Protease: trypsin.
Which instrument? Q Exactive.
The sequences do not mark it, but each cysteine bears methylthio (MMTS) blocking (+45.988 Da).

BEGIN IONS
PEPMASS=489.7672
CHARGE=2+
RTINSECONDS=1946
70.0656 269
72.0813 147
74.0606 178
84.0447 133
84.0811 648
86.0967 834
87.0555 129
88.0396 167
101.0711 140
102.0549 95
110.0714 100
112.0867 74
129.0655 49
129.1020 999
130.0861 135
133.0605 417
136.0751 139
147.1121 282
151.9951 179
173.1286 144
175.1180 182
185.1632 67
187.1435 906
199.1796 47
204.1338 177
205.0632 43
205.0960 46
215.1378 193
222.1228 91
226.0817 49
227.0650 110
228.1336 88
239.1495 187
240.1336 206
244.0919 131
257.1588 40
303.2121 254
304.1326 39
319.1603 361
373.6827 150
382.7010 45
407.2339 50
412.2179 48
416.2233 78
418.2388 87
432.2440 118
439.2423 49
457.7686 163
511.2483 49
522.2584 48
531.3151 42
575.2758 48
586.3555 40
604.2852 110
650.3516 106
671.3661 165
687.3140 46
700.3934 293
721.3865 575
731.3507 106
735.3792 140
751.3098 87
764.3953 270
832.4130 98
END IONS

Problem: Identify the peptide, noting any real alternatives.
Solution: TLNKDM[Oxidation]LK
ID confidence: 99%
Could also be: -

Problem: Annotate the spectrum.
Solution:
ion	m/z
a1	74.0606
Imm-K-NH3	84.0811
Imm-L/I	86.0967
Imm-N	87.0555
Imm-D	88.0396
y1-H2O	129.1020
y1-NH3	130.0861
y1	147.1121
a2	187.1435
b2	215.1378
y6²⁺	382.7010
y3	407.2339
y7²⁺	439.2423
p-CH4SO²⁺	457.7686
y4	522.2584
y5-CH4SO	586.3555
y5	650.3516
y6-CH4SO	700.3934
y6	764.3953
b7	832.4130